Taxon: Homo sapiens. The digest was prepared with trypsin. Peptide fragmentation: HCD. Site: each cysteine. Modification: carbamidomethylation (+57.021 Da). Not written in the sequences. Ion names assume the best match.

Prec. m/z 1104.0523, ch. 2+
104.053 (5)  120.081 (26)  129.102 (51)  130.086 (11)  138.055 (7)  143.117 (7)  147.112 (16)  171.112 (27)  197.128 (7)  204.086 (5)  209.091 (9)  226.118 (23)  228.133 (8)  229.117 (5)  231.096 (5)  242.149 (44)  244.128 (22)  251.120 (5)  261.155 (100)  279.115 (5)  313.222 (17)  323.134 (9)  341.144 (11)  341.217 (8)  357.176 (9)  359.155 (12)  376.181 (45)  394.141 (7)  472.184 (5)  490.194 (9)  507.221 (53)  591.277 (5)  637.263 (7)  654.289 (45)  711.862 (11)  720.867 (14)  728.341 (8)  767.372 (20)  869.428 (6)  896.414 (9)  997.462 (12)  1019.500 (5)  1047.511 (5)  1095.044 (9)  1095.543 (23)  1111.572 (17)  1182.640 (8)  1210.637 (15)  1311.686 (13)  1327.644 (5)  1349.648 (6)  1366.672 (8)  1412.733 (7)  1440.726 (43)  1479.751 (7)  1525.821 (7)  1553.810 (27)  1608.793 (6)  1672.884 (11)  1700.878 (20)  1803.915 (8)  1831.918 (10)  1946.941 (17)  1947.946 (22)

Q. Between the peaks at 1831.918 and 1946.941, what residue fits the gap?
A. The difference is 115.023, which corresponds to aspartate (D), residue mass 115.027.

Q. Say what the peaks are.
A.
mz,ion
147.112,y1 +K
261.155,y2 +N
376.181,y3 +D
507.221,y4 +M
654.289,y5 +F
767.372,y6 +L
896.414,y7 +E
997.462,y8 +T
1366.672,y11 +NRV
1479.751,y12 +L
1608.793,y13 +E
869.428,y14^2 +E
1047.511,y18^2
171.112,b2 +IG
242.149,b3 +A
341.217,b4 +V
728.341,b7 +EEE
1111.572,b10 +LNR
1210.637,b11 +V
1311.686,b12 +T
1440.726,b13 +E
720.867,b13^2
1553.810,b14 +L
1700.878,b15 +F
1831.918,b16 +M
1946.941,b17 +D
129.102,y1-H2O
130.086,y1-NH3
244.128,y2-NH3
359.155,y3-NH3
490.194,y4-NH3
637.263,y5-NH3
1349.648,y11-NH3
1947.946,y16-H2O
711.862,b13-H2O^2
143.117,a2
313.222,a4
1182.640,a11
1412.733,a13
1525.821,a14
1672.884,a15
1803.915,a16
1095.044,prec-H2O^2
1095.543,prec-NH3^2
228.133,int LN
229.117,int VE
231.096,int TE
251.120,int FM-CO
279.115,int FM
357.176,int ELN
394.141,int FMD
104.053,imm(M)
120.081,imm(F)

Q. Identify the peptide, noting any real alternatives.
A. IGAVEEELNRVTELFMDNK (confidence 0.99)

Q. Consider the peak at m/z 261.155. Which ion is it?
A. The peak at m/z 261.155 is the ion y2, which here means the last 2 residues (NK), charge 1+.

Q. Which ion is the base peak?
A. The signal at m/z 261.155 is annotated y2: the last 2 residues (NK), charge 1+.

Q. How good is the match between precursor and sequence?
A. Calculated m/z 1104.0543 implies an error of -1.8 ppm.

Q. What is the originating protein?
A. Kinesin-like protein KIF11 (KIF11, P52732), residues 426 to 444.